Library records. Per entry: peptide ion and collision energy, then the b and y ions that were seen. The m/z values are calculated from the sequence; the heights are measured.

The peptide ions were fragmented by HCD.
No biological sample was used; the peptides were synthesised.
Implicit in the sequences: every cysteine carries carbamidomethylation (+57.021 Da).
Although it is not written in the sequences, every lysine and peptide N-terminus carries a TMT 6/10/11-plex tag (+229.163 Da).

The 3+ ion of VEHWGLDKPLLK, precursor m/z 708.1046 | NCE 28
528.881 100 y5++
699.497 20 y4+
712.409 40 b8++
1066.552 20 b7+

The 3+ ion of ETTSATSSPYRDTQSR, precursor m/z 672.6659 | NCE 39
175.119 92 y1+
262.151 13 y2+
390.210 8 y3+
491.257 100 y4+
511.754 18 y8++
555.270 7 y9++
606.284 26 y5+
648.340 33 b4+
684.829 11 y12++
705.857 11 b11++
763.370 68 b12++
813.894 8 b13++
877.923 15 b14++
907.457 38 b7+
921.439 32 b15++
994.489 17 b8+

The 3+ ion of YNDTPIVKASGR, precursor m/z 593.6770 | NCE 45
175.119 29 y1+
232.140 8 y2+
319.172 9 y3+
374.237 2 y5++
390.210 16 y4+
393.234 26 b1+
423.772 4 y6++
480.314 1 y7++
507.276 27 b2+
528.840 16 y8++
579.364 14 y9++
622.303 100 b3+
636.877 1 y10++
693.899 3 y11++
723.351 35 b4+
747.467 10 y5+
802.956 3 b11++
820.404 3 b5+
846.536 12 y6+
933.488 11 b6+
959.620 10 y7+
1032.556 5 b7+
1056.673 24 y8+
1157.720 4 y9+
1272.747 2 y10+
1386.790 3 y11+

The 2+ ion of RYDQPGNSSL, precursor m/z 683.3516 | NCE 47
132.102 22 y1+
219.134 20 y2+
386.271 25 b1+
445.240 13 b5++
473.751 25 b6++
530.772 24 b7++
549.335 11 b2+
574.283 7 y6+
664.362 100 b3+
792.420 20 b4+
946.494 5 b6+
1060.537 5 b7+

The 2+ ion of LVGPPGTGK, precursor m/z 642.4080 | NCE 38
343.254 100 b1+
344.713 8 y5++
376.276 17 y1+
393.240 20 y6++
421.750 2 y7++
433.297 18 y2+
442.323 64 b2+
471.285 1 y8++
499.344 49 b3+
534.345 9 y3+
591.366 9 y4+
596.397 3 b4+
688.419 39 y5+
750.471 2 b6+
785.472 60 y6+
842.493 77 y7+
851.519 4 b7+
908.540 2 b8+
941.562 35 y8+

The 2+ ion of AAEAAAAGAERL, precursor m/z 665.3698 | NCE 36
288.203 80 y2+
301.207 83 b1+
372.244 63 b2+
501.287 96 b3+
545.304 19 y5+
572.324 63 b4+
599.823 80 b11++
616.341 20 y6+
643.361 94 b5+
687.378 28 y7+
714.398 100 b6+
758.416 38 y8+
785.435 61 b7+
829.453 80 y9+
842.457 50 b8+
913.494 35 b9+
958.495 37 y10+
1029.532 78 y11+
1042.537 32 b10+

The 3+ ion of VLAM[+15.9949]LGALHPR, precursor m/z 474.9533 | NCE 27
175.119 8 y1+
205.119 20 y3++
261.661 19 y4++
272.172 69 y2+
297.180 17 y5++
325.690 47 y6++
329.239 6 b1+
382.232 26 y7++
409.231 64 y3+
442.323 17 b2+
455.750 10 y8++
491.269 2 y9++
513.360 100 b3+
522.315 46 y4+
576.344 13 b9++
593.352 40 y5+
650.373 86 y6+
660.395 64 b4+
763.457 23 y7+
773.479 5 b5+
830.501 6 b6+
901.538 10 b7+
1014.622 6 b8+

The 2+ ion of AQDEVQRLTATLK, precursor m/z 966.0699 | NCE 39
301.207 46 b1+
376.276 100 y1+
429.266 22 b2+
489.360 34 y2+
516.342 3 y7++
528.785 4 b7++
544.293 99 b3+
580.372 6 y8++
590.407 28 y3+
629.906 23 y9++
635.851 4 b9++
661.445 21 y4+
671.370 3 b10++
673.335 47 b4+
694.427 73 y10++
721.894 8 b11++
751.941 8 y11++
762.492 21 y5+
772.404 22 b5+
778.436 6 b12++
815.970 4 y12++
875.576 21 y6+
900.462 20 b6+
1031.677 5 y7+
1056.564 9 b7+
1159.736 5 y8+
1169.648 4 b8+
1258.804 8 y9+
1341.732 4 b10+
1387.847 14 y10+
1442.780 3 b11+
1555.864 4 b12+

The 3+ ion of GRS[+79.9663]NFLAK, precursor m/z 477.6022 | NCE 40
222.150 24 b2++
287.192 5 b1+
305.649 13 b3++
362.671 7 b4++
376.276 40 y1+
436.205 11 b5++
443.293 3 b2+
447.313 100 y2+
492.747 4 b6++
528.265 2 b7++
560.397 28 y3+
707.465 6 y4+
821.508 4 y5+

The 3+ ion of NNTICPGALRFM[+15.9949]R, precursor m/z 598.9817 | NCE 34
175.119 45 y1+
344.213 18 b1+
405.226 9 y6++
458.256 27 b2+
559.304 100 b3+
663.861 18 b10++
672.388 91 b4+
810.913 9 b12++
832.418 27 b5+

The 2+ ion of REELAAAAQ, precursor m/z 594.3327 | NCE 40
147.076 89 y1+
218.114 39 y2+
379.224 15 b4++
386.271 9 b1+
414.742 57 b5++
450.261 100 b6++
485.780 64 b7++
521.298 17 b8++
644.357 11 b3+
757.441 15 b4+
828.478 23 b5+
899.515 35 b6+
970.552 27 b7+
1041.589 7 b8+

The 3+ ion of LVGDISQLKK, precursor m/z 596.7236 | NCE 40
343.254 75 b1+
367.270 7 y2++
376.276 43 y1+
423.812 11 y3++
442.323 31 b2+
487.842 10 y4++
499.344 10 b3+
531.358 20 y5++
587.900 54 y6++
614.371 100 b4+
645.413 7 y7++
673.924 33 y8++
706.948 12 b9++
723.458 41 y9++
727.455 18 b5+
733.534 20 y2+
814.487 14 b6+
846.618 12 y3+
942.546 17 b7+
974.676 5 y4+
1055.630 12 b8+
1061.708 19 y5+
1174.792 5 y6+
1346.841 8 y8+
1445.909 2 y9+